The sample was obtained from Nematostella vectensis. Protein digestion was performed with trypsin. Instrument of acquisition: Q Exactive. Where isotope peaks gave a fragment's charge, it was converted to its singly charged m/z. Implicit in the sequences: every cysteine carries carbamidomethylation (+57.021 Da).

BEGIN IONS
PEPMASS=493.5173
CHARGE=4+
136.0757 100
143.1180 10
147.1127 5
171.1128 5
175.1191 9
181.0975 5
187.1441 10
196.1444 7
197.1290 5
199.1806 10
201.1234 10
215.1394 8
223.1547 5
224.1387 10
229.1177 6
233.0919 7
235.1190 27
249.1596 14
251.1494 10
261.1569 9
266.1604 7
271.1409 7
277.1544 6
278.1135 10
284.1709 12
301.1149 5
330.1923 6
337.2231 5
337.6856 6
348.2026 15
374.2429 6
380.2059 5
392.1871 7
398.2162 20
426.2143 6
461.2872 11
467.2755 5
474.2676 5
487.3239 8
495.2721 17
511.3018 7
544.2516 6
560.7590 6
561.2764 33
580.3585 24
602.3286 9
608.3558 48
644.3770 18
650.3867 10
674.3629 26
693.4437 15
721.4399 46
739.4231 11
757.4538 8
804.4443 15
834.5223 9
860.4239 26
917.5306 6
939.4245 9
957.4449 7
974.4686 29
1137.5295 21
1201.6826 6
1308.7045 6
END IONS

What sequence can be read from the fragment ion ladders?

The precursor sits at m/z 493.5173 with charge 4+, so the neutral mass is 1970.040 Da.

y-ion series, C-terminus onward, starting at 19.018 (water plus a proton):
y1 147.1127: +128.0949 = K
y2 284.1709: +137.0582 = H
y3 398.2162: +114.0453 = N
y4 561.2764: +163.0602 = Y
y5 674.3629: +113.0865 = L/I
y(n) 860.4239: +186.0610 = a gap that may be W, or A + D, or E + G (this step gives no order)
y(n) 974.4686: +114.0447 = N
y(n) 1137.5295: +163.0609 = Y
Between the last y ion and the whole peptide (MH+): 833.52 = an open gap

b series (read from the N-terminus; start 1.007, a proton):
b(n) 348.2026: +347.1953 = an open gap
b(n) 461.2872: +113.0846 = L/I
b(n) 608.3558: +147.0686 = F
b(n) 721.4399: +113.0841 = L/I
b(n) 834.5223: +113.0824 = L/I

Result: [347.1953]LFLLYN[186.0610]LYNHK, incomplete where a mass is shown. Mass does not tell L from I, so L stands for either.

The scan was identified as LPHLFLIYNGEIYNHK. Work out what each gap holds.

347.1953 Da is LPH, whose residues add up to 347.196.
186.0610 Da is GE, whose residues add up to 186.064.
The whole peptide comes to 1970.041 Da, against 1970.040 measured.

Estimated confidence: confident, 99%
What each peak is: y1 147.1127, y2 284.1709, y3 398.2162, y4 561.2764, y5 674.3629, y5++ 337.6856, y7 860.4239, y8 974.4686, y9 1137.5295, b3 348.2026, b4 461.2872, b5 608.3558, b6 721.4399, b7 834.5223, y2-H2O 266.1604, y3-H2O 380.2059, y4-NH3 544.2516, y8-NH3 957.4449, y9-NH3++ 560.7590, b3-H2O 330.1923, a5 580.3585, a6 693.4437, int(HL-CO) 223.1547, int(PH) 235.1190, int(IY-CO) 249.1596, int(HL) 251.1494, int(IY) 277.1544, int(YN) 278.1135, int(NGE) 301.1149, int(LFL) 374.2429, int(LFLI) 487.3239, int(PHLF) 495.2721, int(HLFL) 511.3018, imm Y 136.0757